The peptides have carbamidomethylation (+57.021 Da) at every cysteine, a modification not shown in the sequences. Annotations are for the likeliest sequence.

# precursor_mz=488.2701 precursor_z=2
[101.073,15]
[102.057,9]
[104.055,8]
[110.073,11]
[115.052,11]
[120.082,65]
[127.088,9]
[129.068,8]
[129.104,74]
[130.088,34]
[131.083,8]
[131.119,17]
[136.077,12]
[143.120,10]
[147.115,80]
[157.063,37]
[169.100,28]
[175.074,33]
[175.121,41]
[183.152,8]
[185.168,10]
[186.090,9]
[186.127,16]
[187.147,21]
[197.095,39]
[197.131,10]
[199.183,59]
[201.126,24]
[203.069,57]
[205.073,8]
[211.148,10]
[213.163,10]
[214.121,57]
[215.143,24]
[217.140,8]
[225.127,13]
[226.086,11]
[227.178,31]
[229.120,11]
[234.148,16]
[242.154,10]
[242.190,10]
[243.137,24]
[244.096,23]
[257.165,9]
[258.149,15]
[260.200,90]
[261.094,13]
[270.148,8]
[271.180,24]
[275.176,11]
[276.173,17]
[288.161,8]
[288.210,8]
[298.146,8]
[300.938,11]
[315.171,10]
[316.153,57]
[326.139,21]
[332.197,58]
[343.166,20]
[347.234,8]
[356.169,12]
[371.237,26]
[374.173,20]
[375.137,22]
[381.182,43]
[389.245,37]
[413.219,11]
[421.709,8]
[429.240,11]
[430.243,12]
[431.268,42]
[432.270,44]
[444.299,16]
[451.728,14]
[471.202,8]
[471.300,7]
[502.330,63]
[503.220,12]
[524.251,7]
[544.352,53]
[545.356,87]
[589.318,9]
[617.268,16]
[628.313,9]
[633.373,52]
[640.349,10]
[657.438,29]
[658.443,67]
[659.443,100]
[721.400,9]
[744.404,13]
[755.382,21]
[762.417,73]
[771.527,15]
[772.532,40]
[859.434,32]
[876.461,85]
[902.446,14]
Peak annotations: {"260.200": "y2", "876.461": "y7", "147.115": "y1", "129.104": "y1-H2O", "762.417": "y6", "502.330": "y4", "214.121": "b2", "633.373": "y5", "197.095": "b2-NH3", "389.245": "y3", "130.088": "y1-NH3", "859.434": "y7-NH3", "371.237": "y3-H2O", "375.137": "int NEM", "326.139": "b3-NH3", "343.166": "b3", "186.127": "a2", "744.404": "y6-H2O", "503.220": "int EMIE", "242.190": "y2-H2O", "315.171": "a3", "102.057": "imm E", "104.055": "imm M"}
Call: VNEMIELK (0.99)
PTMs: none
Calculated mass: 974.5107 Da
Cleavages seen: 7 of 7
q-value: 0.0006
Protein: Manganese transport regulator (RAK27_06355, A0AAW9K1T2)
Location: 149-156
Organism: Carnobacterium maltaromaticum
Order not fixed by the main ion series: none

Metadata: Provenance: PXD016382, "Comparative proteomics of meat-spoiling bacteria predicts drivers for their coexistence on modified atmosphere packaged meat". Sample conditions: material: bacterial cells; medium: meat simulation medium; time: exponential growth phase. The digesting enzyme was trypsin. Acquisition details: instrument Q Exactive HF-X, fragmentation HCD.